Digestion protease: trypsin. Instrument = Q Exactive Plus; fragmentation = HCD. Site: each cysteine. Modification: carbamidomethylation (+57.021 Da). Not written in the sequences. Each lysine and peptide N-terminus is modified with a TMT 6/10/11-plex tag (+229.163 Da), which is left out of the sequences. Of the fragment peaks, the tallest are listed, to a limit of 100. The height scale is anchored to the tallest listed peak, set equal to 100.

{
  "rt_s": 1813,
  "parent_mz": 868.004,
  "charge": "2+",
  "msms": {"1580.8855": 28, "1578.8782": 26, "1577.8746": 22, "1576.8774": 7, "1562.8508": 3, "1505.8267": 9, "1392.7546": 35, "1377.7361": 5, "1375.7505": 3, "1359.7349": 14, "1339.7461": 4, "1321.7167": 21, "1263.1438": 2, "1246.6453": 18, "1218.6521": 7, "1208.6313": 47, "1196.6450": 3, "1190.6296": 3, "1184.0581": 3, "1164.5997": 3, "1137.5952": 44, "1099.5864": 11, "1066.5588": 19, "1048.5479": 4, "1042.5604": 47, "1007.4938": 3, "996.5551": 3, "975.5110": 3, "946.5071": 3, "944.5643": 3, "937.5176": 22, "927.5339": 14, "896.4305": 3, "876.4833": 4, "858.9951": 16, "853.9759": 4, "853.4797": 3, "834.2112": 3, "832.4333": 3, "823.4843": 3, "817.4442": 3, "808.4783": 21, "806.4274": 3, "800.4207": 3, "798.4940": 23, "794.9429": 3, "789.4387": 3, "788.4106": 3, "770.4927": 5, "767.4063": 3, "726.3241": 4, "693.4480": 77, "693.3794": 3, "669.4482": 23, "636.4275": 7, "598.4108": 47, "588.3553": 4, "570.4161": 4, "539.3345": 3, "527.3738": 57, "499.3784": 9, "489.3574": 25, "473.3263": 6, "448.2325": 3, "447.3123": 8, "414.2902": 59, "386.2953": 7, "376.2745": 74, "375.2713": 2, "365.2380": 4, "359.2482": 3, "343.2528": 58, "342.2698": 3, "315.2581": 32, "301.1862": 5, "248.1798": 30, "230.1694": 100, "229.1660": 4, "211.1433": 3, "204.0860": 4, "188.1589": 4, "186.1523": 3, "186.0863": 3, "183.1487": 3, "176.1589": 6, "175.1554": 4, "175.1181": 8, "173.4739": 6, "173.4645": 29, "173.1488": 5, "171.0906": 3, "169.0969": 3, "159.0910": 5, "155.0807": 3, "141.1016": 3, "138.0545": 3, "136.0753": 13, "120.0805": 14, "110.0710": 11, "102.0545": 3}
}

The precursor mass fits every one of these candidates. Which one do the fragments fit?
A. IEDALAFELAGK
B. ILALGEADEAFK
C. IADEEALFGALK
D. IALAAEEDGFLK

Pick D, IALAAEEDGFLK. Counting the matched b and y ions gives 5 for A, 6 for B, 9 for C and 22 for D.

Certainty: firm
Assigned peaks: 102.0545 immonium E, 120.0805 immonium F, 230.1694 intact tag, 315.2581 a(1), 343.2528 b(1), 359.2482 y(1)-NH3, 376.2745 y(1), 386.2953 a(2), 414.2902 b(2), 489.3574 y(2), 499.3784 a(3), 527.3738 b(3), 570.4161 a(4), 598.4108 b(4), 636.4275 y(3), 669.4482 b(5), 693.4480 y(4), 770.4927 a(6), 798.4940 b(6), 808.4783 y(5), 858.9951 prec-H2O++, 927.5339 b(7), 937.5176 y(6), 1042.5604 b(8), 1048.5479 y(7)-H2O, 1066.5588 y(7), 1099.5864 b(9), 1137.5952 y(8), 1190.6296 y(9)-H2O, 1208.6313 y(9), 1218.6521 a(10), 1246.6453 b(10), 1321.7167 y(10), 1359.7349 b(11), 1392.7546 y(11)